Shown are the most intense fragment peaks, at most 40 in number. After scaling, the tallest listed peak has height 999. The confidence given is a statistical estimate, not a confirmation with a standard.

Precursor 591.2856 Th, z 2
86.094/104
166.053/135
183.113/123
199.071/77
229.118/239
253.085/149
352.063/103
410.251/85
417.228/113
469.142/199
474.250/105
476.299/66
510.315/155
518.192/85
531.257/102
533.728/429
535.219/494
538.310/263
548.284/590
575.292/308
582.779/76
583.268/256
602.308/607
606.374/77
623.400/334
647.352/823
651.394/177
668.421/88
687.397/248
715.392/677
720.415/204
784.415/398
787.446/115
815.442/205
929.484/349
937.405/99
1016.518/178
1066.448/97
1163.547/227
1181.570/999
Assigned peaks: 1181.570 is p, 647.352 is b5, 548.284 is b4, 535.219 is y5, 929.484 is b8, 815.442 is b7, 1016.518 is b9, 253.085 is y2, 166.053 is y1, 787.446 is a7, 86.094 is Imm-L/I, 531.257 is b4-NH3, 518.192 is y5-NH3
Possible sequences:
* RLYDVPANSM[Oxidation] (99%)
Modifications: oxidation on M10; Chemical formula: C50H80N14O17S; Theoretical neutral mass: 1180.5547 Da; Error: +1.7 ppm; Share of listed intensity explained: 43%; Bonds covered: 5 of 9; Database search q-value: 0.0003; Protein match: Mitotic checkpoint protein BUB3 (BUB3, O43684); Protein positions: 40-49; Measured neutral mass: 1180.557 Da; Order not shown by the fragments: R1-D4, P6-A7

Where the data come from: The sample was obtained from Homo sapiens. Digestion: none; peptides measured without protease treatment. Note that the instrument was Orbitrap Fusion.